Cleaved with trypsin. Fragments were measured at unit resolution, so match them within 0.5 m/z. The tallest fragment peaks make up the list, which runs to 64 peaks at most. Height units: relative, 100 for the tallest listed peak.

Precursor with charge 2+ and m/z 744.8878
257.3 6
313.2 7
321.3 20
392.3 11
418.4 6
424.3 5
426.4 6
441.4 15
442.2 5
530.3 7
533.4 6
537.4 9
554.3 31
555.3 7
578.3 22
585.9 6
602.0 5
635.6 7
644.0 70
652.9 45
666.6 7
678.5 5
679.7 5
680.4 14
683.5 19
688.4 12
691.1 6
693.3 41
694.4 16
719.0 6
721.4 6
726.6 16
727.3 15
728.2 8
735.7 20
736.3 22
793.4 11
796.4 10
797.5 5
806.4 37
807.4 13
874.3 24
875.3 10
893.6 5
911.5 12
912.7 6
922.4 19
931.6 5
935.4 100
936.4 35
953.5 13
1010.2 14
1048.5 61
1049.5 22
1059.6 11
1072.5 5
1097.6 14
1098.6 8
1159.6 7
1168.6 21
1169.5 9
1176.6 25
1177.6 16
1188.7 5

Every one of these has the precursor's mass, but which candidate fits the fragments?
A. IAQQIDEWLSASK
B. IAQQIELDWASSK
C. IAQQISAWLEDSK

Answer: B, IAQQIELDWASSK. b and y ions that find a matching peak: 11 for A, 18 for B and 9 for C.

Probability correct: 0.99
Fragment assignments: y(8) at 935.4, y(11)-H2O^2 at 644.0, y(9) at 1048.5, y(11)^2 at 652.9, y(6) at 693.3, y(7) at 806.4, y(8) iso1 at 936.4, b(5) at 554.3, y(10) at 1176.6, y(9) iso1 at 1049.5, y(5) at 578.3, b(10) at 1168.6, y(3) at 321.3, precursor-H2O^2 at 735.7, b(6) at 683.5, y(10) iso1 at 1177.6, y(6) iso1 at 694.4, b(4) at 441.4, b(9) at 1097.6, y(7) iso1 at 807.4, b(8) at 911.5, y(12)^2 at 688.4, y(4) at 392.3, b(7) at 796.4, b(5)-NH3 at 537.4, b(10) iso1 at 1169.5, b(9) iso1 at 1098.6, b(3) at 313.2, b(5) iso1 at 555.3, y(10)-NH3 at 1159.6, b(8) iso1 at 912.7, b(7) iso1 at 797.5, b(8)-H2O at 893.6, b(4)-NH3 at 424.3, b(4) iso1 at 442.2